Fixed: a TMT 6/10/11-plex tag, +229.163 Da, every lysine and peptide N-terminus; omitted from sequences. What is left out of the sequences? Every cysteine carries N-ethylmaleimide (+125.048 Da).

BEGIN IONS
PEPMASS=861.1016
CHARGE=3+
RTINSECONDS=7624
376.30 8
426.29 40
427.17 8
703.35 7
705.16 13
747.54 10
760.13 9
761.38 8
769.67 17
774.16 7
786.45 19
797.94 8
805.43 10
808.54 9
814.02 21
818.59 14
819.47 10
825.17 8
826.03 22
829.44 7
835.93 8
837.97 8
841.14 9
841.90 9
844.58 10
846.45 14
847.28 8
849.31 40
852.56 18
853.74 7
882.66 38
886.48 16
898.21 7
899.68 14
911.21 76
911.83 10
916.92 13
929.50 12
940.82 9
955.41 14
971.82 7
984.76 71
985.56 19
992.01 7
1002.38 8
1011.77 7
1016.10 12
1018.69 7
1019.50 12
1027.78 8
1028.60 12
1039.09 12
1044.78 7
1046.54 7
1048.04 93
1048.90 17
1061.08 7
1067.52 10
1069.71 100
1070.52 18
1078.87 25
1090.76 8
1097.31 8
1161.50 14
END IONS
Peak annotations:
426.29  y4
761.38  y7 +FST
818.59  y8 +G
1044.78  y10 +IL
940.82  y17^2+
705.16  b11^2+
769.67  b12^2+ +E
826.03  b13^2+ +I
882.66  b14^2+ +L
911.21  b15^2+ +G
984.76  b16^2+ +F
1078.87  b18^2+ +ST
1069.71  b18-H2O^2+
376.30  a2
427.17  y4 13C
Call: SSPSLDQMFDAEILGFSTPPGR
Estimated probability: 0.90
Modifications: only the fixed ones
Mass error: +3.7 ppm
Precursor neutral mass: 2580.283 Da
Order not shown by the fragments: S1-L5, D6-A11, S17-T18, P19-R22

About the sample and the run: Organism(s): Mus musculus. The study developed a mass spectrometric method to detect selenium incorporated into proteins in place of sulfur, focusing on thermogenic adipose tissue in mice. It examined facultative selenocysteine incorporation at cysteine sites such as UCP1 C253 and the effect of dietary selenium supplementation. The enzyme used for digestion was trypsin. Which instrument and fragmentation? LTQ Orbitrap Velos and CID. Low-resolution MS/MS; allow 0.5 m/z on fragment masses.